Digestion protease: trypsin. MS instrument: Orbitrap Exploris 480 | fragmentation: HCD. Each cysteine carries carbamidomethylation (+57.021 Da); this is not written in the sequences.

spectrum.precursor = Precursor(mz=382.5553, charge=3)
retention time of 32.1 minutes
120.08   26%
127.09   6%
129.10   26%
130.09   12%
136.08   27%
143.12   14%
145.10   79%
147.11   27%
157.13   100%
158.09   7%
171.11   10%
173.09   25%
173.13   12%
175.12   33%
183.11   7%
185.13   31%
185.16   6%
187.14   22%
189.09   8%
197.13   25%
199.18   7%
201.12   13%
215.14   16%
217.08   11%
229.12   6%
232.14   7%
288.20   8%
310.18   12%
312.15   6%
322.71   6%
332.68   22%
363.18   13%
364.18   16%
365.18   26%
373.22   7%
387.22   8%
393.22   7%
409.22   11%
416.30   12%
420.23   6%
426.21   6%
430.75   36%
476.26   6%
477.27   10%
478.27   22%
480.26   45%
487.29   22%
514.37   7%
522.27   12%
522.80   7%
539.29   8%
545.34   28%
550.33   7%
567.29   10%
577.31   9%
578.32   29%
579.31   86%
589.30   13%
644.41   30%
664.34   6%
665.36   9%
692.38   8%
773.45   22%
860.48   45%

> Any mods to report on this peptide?
No modifications to list.

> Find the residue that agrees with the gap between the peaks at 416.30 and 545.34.
Difference 129.04, in line with glutamate (E) (residue mass 129.04).

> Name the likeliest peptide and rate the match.
TALSEVEKLR (very high)

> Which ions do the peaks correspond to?
| m/z | ion |
|---|---|
| 145.10 | a2 |
| 860.48 | y7 |
| 430.75 | y7++ |
| 175.12 | y1 |
| 644.41 | y5 |
| 545.34 | y4 |
| 173.09 | b2 |
| 773.45 | y6 |
| 487.29 | y8++ |
| 416.30 | y3 |
| 477.27 | b9-H2O++ |
| 288.20 | y2 |
| 387.22 | y6++ |
| 522.80 | y9++ |
| 158.09 | y1-NH3 |
| 322.71 | y5++ |

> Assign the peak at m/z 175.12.
The peak at m/z 175.12 comes from y1, that is, the last residue (R), charge 1+.